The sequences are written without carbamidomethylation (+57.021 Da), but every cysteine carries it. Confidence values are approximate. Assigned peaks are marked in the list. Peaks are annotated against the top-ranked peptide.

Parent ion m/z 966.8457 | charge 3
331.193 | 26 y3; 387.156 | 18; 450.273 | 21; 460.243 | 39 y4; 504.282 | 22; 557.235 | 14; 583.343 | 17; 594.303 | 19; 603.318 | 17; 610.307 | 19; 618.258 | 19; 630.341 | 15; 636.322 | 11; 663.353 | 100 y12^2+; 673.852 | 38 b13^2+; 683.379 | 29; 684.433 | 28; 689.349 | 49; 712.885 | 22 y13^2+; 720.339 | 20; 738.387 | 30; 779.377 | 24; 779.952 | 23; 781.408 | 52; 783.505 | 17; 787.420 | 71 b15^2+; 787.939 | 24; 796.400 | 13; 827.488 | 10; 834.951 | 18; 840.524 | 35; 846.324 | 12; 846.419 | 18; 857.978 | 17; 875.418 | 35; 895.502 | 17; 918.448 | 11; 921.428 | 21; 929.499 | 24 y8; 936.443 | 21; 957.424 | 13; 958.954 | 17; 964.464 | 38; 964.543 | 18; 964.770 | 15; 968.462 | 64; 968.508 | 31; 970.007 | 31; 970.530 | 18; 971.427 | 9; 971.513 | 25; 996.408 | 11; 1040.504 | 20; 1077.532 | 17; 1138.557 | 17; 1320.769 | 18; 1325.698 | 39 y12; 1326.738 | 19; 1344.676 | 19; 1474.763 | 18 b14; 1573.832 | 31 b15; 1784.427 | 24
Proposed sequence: [Gln->pyro-Glu]-QGVPSINRPSLDVQVPLGELLNEEPSK
Est. probability: 60%
Alternative assignments: another sequence or form [40%]

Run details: The specimen is from Arabidopsis thaliana. Recorded for this sample: extract: IgG bead affinity purification, in-gel tryptic digest. Proteolysis was carried out with trypsin. Acquired on maXis.